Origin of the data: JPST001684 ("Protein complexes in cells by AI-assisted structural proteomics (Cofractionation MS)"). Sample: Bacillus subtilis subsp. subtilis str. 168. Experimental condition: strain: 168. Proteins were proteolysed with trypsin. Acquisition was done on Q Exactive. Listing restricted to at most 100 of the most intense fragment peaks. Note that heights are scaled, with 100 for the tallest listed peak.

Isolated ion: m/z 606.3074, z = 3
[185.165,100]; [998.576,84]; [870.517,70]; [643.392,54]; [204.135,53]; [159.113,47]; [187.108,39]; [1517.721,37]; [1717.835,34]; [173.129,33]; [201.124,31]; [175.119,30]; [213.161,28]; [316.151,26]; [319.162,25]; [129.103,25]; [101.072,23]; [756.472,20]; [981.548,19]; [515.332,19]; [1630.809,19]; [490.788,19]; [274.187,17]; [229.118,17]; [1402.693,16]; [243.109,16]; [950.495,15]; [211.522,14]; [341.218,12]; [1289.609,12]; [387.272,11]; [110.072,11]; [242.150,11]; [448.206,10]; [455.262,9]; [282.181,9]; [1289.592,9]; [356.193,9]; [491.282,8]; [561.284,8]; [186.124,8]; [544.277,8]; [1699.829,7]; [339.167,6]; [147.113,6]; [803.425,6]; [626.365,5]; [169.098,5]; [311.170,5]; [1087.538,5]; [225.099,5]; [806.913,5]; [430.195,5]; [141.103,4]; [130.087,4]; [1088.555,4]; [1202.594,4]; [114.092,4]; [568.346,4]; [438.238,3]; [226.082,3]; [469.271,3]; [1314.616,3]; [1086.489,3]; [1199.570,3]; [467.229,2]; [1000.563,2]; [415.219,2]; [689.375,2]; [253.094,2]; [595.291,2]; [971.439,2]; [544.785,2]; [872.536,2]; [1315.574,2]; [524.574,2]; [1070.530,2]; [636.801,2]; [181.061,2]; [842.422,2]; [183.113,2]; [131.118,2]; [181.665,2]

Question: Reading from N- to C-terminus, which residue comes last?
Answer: K (lysine).

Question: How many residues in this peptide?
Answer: Peptide length = 16 residues.

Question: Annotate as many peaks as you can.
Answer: 110.07 Imm-H; 129.10 y1-H2O; 130.09 y1-NH3; 147.11 y1; 159.11 a2; 169.10 b2-H2O; 186.12 y2-H2O; 187.11 b2; 204.14 y2; 282.18 b3-H2O; 316.15 int. SID; 319.16 y3; 415.22 b4; 430.20 y4-H2O; 448.21 y4; 467.23 y8-NH3++; 544.28 y9++; 561.28 y5; 636.80 y11-NH3++; 689.38 y6; 803.43 y7; 806.91 y14-H2O++; 950.50 y8; 1070.53 y9-NH3; 1087.54 y9; 1202.59 y10; 1289.61 y11; 1402.69 y12; 1517.72 y13; 1630.81 y14; 1699.83 y15-H2O; 1717.84 y15

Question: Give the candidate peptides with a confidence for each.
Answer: VSIDISDHFNKLEDGK
ID confidence: firm, 99%

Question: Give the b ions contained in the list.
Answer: b2 and b4.

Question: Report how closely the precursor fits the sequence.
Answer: m/z calculated: 606.3074. Resulting error: 0.0 ppm.

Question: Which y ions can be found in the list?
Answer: y1, y2, y3, y4, y5, y6, y7, y8, y9, y10, y11, y12, y13, y14 and y15.

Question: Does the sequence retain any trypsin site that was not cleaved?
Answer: 1, located after K11.